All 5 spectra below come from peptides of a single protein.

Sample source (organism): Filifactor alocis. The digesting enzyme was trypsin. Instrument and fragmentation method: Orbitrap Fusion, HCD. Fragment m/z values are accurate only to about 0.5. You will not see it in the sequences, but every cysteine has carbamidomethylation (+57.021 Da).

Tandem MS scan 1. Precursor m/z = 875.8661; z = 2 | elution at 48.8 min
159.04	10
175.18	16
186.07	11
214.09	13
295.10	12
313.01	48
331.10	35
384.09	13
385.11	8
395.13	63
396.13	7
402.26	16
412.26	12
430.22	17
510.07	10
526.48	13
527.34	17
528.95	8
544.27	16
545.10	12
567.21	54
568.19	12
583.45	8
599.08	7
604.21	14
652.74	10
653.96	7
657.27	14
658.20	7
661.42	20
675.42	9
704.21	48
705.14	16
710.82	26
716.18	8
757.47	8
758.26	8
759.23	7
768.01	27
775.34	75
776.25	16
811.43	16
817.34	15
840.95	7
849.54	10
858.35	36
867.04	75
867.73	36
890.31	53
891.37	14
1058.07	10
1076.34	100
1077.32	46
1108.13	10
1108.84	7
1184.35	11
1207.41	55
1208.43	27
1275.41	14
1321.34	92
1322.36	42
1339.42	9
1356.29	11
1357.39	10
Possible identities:
1. ESNVNMWDAHGDGYR - confident
Peak labels:
W immonium	159.04
y1	175.18
b3-18	313.01
b3	331.10
y3	395.13
y3 iso1	396.13
b4-18	412.26
b4	430.22
y4	510.07
b5	544.27
y5	567.21
y5 iso1	568.19
y10(2+)	604.21
b6-18	657.27
y11(2+)	661.42
y6	704.21
y6 iso1	705.14
y12(2+)	710.82
y7-18	757.47
y7-17	758.26
y13(2+)	768.01
y7	775.34
y7 iso1	776.25
y14(2+)	811.43
prec-18(2+)	867.04
prec-17(2+)	867.73
y8	890.31
y8 iso1	891.37
y9	1076.34
y9 iso1	1077.32
b10	1184.35
y10	1207.41
y10 iso1	1208.43
y11	1321.34
y11 iso1	1322.36
b12-17	1339.42

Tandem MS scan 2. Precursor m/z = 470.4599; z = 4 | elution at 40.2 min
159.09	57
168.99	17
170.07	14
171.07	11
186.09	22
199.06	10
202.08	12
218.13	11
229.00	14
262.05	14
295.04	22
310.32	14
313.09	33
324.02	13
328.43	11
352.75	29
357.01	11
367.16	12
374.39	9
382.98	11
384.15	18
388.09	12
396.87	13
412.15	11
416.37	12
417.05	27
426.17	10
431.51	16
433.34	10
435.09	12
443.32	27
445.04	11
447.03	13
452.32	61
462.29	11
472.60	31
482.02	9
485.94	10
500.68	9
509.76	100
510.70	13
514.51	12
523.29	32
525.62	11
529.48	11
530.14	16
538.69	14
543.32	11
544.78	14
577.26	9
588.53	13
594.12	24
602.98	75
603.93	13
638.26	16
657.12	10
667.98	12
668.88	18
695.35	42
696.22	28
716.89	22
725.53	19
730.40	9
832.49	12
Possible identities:
1. ESNVNMWDAHGDGYRK - confident
Peak labels:
W immonium	159.09
b2-18	199.06
b3-18	313.09
b4-18	412.15
y8(2+)	452.32
y9(2+)	509.76
y4	523.29
y10(2+)	602.98
y5	638.26
y6	695.35
y12(2+)	725.53
y7	832.49

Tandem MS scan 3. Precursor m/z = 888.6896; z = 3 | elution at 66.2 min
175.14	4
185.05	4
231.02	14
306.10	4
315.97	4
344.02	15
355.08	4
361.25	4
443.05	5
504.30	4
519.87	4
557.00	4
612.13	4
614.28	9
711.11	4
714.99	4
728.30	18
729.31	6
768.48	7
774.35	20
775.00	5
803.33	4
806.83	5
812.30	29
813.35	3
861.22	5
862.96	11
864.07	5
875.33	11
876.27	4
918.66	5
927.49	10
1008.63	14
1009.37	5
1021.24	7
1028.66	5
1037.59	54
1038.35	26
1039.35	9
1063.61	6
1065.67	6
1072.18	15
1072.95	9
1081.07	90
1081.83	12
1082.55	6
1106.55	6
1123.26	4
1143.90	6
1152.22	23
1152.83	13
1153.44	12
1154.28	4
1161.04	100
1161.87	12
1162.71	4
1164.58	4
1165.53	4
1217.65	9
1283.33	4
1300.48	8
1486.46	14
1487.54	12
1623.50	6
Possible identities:
1. DDICSGYETHGEFDYFNGNHMR - confident
Peak labels:
y1	175.14
b2	231.02
y2	306.10
b3	344.02
y3	443.05
y8(2+)	519.87
y5	614.28
y6	728.30
y6 iso1	729.31
y19(3+)	774.35
y13-18(2+)	803.33
y13(2+) or y20(3+)	812.30
y14(2+)	862.96
y7	875.33
y7 iso1	876.27
y15(2+)	927.49
y16(2+)	1008.63
y17(2+)	1037.59
y18-18(2+)	1072.18
y18(2+)	1081.07
y19-18(2+) or y19-17(2+)	1152.22
y9	1153.44
y9 iso1	1154.28
y19(2+)	1161.04
y20(2+)	1217.65
y10	1300.48
y12	1486.46
y12 iso1	1487.54
y13	1623.50

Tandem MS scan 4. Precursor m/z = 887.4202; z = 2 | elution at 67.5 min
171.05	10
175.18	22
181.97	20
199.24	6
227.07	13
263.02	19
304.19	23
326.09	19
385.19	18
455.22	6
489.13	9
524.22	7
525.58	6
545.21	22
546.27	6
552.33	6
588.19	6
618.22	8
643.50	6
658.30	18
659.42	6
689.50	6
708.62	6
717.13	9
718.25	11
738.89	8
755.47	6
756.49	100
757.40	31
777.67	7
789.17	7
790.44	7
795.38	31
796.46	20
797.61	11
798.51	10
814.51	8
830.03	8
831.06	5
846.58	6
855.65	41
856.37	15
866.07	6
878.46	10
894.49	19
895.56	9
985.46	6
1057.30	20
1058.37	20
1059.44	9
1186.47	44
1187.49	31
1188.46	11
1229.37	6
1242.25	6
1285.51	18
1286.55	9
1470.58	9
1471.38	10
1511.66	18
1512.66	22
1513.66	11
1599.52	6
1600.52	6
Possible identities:
1. DM(ox)PEVEYVHLCPIR - confident
Peak labels:
y1	175.18
b2	263.02
y3	385.19
b4	489.13
y4	545.21
y4 iso1	546.27
b5	588.19
y10(2+)	643.50
y5	658.30
y5 iso1	659.42
b6	717.13
y12(2+)	756.49
y6	795.38
y6 iso1	796.46
y13(2+)	830.03
prec-18(2+)	878.46
y7	894.49
y7 iso1	895.56
y9	1186.47
y9 iso1	1187.49
b10	1229.37
y10	1285.51
y10 iso1	1286.55
y12	1511.66
b13	1599.52
b13 iso1	1600.52

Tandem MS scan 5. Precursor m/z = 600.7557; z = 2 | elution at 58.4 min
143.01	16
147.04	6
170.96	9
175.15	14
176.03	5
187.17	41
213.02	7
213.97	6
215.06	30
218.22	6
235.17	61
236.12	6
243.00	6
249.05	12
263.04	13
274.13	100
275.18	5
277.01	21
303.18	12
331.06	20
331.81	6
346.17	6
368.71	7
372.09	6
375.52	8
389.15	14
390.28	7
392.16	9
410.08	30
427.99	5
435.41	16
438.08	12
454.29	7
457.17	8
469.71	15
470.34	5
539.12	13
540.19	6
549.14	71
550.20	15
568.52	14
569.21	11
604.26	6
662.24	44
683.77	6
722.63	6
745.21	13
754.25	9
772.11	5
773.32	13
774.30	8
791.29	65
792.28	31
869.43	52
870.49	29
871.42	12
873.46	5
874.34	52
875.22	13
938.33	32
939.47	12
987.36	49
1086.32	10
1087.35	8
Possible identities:
1. DFM(ox)EICDVR - confident
Peak labels:
y1	175.15
a2	235.17
b2	263.04
y2	274.13
y5(2+)	331.81
y3-17	372.09
y3	389.15
b3-18	392.16
b3	410.08
y7(2+)	469.71
b4	539.12
y4	549.14
y4 iso1	550.20
y5	662.24
y6-18	773.32
y6	791.29
y6 iso1	792.28
y7	938.33
y7 iso1	939.47

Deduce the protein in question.
Uncharacterized protein (HMPREF0389_00225, D6GRL9).

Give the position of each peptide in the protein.
DDICSGYETHGEFDYFNGNHMR (130-151), DMPEVEYVHLCPIR (166-179), ESNVNMWDAHGDGYR (184-198), ESNVNMWDAHGDGYRK (184-199), DFMEICDVR (257-265).

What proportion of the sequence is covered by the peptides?
61 of 405 residues covered (15%).